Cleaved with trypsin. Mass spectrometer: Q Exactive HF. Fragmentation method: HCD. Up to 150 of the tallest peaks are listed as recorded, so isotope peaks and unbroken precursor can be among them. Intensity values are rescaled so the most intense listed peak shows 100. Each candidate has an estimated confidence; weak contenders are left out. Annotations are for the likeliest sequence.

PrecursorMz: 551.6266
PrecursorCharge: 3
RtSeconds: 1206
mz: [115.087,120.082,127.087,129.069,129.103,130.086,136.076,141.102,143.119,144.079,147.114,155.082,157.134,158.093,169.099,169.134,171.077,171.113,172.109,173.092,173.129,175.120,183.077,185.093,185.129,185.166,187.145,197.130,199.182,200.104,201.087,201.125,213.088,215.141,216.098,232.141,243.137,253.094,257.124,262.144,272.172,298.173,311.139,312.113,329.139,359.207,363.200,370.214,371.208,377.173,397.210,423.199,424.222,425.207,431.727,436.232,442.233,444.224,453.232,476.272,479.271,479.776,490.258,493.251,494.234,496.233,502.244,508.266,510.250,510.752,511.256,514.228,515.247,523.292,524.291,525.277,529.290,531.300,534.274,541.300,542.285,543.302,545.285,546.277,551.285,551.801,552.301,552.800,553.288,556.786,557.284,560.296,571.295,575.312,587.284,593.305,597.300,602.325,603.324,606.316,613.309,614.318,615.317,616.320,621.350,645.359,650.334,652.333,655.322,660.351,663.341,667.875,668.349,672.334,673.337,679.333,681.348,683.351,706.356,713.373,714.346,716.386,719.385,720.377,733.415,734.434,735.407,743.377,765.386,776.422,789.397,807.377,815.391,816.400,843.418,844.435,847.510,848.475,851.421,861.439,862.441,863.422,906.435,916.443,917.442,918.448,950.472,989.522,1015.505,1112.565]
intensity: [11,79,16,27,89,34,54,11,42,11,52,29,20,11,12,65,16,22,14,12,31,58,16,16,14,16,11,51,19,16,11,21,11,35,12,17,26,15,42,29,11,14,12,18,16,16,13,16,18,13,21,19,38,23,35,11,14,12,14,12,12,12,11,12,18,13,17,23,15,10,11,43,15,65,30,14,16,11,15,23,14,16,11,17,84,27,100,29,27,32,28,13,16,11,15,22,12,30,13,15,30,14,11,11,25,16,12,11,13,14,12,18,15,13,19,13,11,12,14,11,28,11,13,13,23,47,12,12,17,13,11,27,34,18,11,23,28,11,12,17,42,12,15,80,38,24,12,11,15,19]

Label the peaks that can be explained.
147.11  y1 +K
262.14  y2 +D
377.17  y3 +D
514.23  y4 +H
714.35  y6 +TV
815.39  y7 +T
916.44  y8 +T
1015.51  y9 +V
508.27  y9++
1112.57  y10 +P
556.79  y10++
606.32  y11++ +V
200.10  b2 +QA
442.23  b4 +EI
541.30  b5 +V
129.10  y1-H2O
130.09  y1-NH3
183.08  b2-NH3
311.14  b3-H2O
424.22  b4-H2O
425.21  b4-NH3
523.29  b5-H2O
172.11  a2
524.29  b5-H2O 13C
557.28  y10++ 13C
816.40  y7 13C
917.44  y8 13C
918.45  y8 13C2

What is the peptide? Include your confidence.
{"QAEIVPVTTTVHDDK": "99%"}

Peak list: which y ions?
y1, y2, y3, y4, y6, y7, y8, y9, y10 and y11.

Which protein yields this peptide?
3-ketoacyl-CoA thiolase, peroxisomal (ACAA1, P09110), residues 220 to 234.

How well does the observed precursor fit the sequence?
From the calculated m/z, 551.6212, an error of +9.8 ppm follows.